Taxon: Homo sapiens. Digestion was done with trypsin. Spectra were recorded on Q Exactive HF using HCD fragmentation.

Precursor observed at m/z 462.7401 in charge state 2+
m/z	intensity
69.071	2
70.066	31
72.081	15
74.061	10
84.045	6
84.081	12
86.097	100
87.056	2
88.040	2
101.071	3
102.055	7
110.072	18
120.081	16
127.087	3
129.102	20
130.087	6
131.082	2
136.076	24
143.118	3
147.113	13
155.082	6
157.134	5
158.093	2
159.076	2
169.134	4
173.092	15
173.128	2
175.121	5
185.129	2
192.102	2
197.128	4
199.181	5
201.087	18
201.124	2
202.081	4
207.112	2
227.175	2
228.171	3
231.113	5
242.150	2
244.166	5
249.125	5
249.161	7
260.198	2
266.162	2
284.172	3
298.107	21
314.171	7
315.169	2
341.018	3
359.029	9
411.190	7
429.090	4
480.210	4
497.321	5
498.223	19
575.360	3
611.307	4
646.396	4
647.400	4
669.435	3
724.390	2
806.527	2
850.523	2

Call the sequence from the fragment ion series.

The precursor has m/z 462.7401 and charge 2+, which gives a neutral mass of 923.466 Da.

y series | from C-terminus | start H2O + H+ (19.018):
y1 147.113: +128.095 = K
y2 298.107: +150.994 = C(+47.98)
y3 411.190: +113.083 = L/I
y4 498.223: +87.033 = S
y5 611.307: +113.084 = L/I
y6 724.390: +113.083 = L/I
Step from the final y ion to the whole peptide (MH+): 200.08 = a gap that could be A + E

Starting from a proton (1.007), the b series reads from the N-terminus:
b2 201.087: +200.080 = a gap that could be A + E
b3 314.171: +113.084 = L/I

That gives [200.080 Da]LLSLC(triox)K; these steps do not settle the rest. Any L could be I.

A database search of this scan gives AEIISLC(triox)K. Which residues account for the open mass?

200.080 = AE (calculated 200.080)
Peptide mass: 923.463 Da (calculated).

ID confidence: fairly high
Peak identities: imm. L/I at 86.097 | y2 at 298.107 | y1-H2O at 129.102 | y4 at 498.223 | b2 at 201.087 | a2 at 173.092 | y1 at 147.113 | imm. K-NH3 at 84.081 | imm. E at 102.055 | y3 at 411.190 | b3 at 314.171 | imm. E-H2O at 84.045 | y1-NH3 at 130.087 | internal-II-CO at 199.181 | y5 at 611.307 | y4-H2O at 480.210 | y6 at 724.390 | internal-IS at 201.124 | internal-II at 227.175 | internal-IS-CO at 173.128